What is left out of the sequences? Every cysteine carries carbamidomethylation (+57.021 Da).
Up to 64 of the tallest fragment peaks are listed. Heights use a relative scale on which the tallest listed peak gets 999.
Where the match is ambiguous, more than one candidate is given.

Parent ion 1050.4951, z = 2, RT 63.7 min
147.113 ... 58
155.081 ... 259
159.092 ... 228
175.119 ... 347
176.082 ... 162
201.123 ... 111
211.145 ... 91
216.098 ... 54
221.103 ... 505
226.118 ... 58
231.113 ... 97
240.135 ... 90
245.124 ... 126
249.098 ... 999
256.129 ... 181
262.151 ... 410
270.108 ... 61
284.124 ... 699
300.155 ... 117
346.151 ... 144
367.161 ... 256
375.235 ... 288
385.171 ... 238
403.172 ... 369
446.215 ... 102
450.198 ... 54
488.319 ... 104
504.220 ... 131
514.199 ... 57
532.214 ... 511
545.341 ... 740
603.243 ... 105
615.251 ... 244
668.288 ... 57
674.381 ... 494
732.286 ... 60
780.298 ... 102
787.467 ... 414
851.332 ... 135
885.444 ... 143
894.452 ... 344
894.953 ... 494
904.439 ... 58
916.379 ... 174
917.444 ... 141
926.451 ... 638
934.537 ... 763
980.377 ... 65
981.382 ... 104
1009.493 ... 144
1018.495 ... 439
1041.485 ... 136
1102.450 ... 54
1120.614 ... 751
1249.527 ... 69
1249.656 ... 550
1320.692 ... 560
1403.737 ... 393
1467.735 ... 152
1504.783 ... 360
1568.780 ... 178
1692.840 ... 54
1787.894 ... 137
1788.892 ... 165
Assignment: [-17.0265]-QHPGETM[+15.9949]AEWFIEGLLSR
Certainty: almost certain
Modifications: cyclisation to pyroglutamate on the N-terminus and oxidation on M7; Elemental formula: C94H138N24O29S; Theoretical neutral mass: 2098.9782 Da; Mass error: -1.2 ppm; Explained intensity: 88%; Backbone bonds with an ion: 16 of 17; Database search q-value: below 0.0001; From protein: Zinc carboxypeptidase (VSAL_II0079, B6EQ65); Taxon: Aliivibrio salmonicida; Stretches of unproven order: Q1-H2
What each peak is:
147.113 ... 58 [unassigned]
155.081 ... 259 [internal PG]
159.092 ... 228 [immonium W]
175.119 ... 347 [y1]
176.082 ... 162 [unassigned]
201.123 ... 111 [internal LS]
211.145 ... 91 [unassigned]
216.098 ... 54 [unassigned]
221.103 ... 505 [a2]
226.118 ... 58 [unassigned]
231.113 ... 97 [unassigned]
240.135 ... 90 [unassigned]
245.124 ... 126 [y2-NH3]
249.098 ... 999 [b2]
256.129 ... 181 [unassigned]
262.151 ... 410 [y2]
270.108 ... 61 [unassigned]
284.124 ... 699 [internal PGE]
300.155 ... 117 [internal IEG]
346.151 ... 144 [b3]
367.161 ... 256 [unassigned]
375.235 ... 288 [y3]
385.171 ... 238 [internal PGET]
403.172 ... 369 [b4]
446.215 ... 102 [unassigned]
450.198 ... 54 [unassigned]
488.319 ... 104 [y4]
504.220 ... 131 [a5]
514.199 ... 57 [b5-H2O]
532.214 ... 511 [b5]
545.341 ... 740 [y5]
603.243 ... 105 [internal PGETM[+15.9949]A]
615.251 ... 244 [b6-H2O]
668.288 ... 57 [unassigned]
674.381 ... 494 [y6]
732.286 ... 60 [unassigned]
780.298 ... 102 [b7]
787.467 ... 414 [y7]
851.332 ... 135 [b8]
885.444 ... 143 [unassigned]
894.452 ... 344 [y16-CH4SO++]
894.953 ... 494 [y16-CH4SO++ iso1]
904.439 ... 58 [unassigned]
916.379 ... 174 [b9-CH4SO]
917.444 ... 141 [y16-H2O++]
926.451 ... 638 [y16++]
934.537 ... 763 [y8]
980.377 ... 65 [b9]
981.382 ... 104 [unassigned]
1009.493 ... 144 [unassigned]
1018.495 ... 439 [p-CH4SO++]
1041.485 ... 136 [p-H2O++]
1102.450 ... 54 [unassigned]
1120.614 ... 751 [y9]
1249.527 ... 69 [b11-CH4SO]
1249.656 ... 550 [y10]
1320.692 ... 560 [y11]
1403.737 ... 393 [y12-CH4SO]
1467.735 ... 152 [y12]
1504.783 ... 360 [y13-CH4SO]
1568.780 ... 178 [y13]
1692.840 ... 54 [unassigned]
1787.894 ... 137 [y16-CH4SO]
1788.892 ... 165 [y16-CH4SO iso1]

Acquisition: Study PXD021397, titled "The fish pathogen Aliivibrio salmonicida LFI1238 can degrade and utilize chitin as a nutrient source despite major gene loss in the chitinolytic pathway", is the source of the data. The sample under study is from Aliivibrio salmonicida LFI1238. The study tests whether the fish pathogen Aliivibrio salmonicida LFI1238 can degrade and use chitin despite gene decay in its chitinolytic pathway. Proteomics was done on cultures grown on beta-chitin as the sole carbon source, split into supernatant, cell pellet and substrate-bound fractions, to detect the chitinase and lytic polysaccharide monooxygenases. The sample: strain: LFI1238; medium: minimal medium with 1% beta-chitin as sole carbon source; time: mid-exponential phase. Proteins were digested with trypsin. MS/MS on Q Exactive, fragmentation by HCD.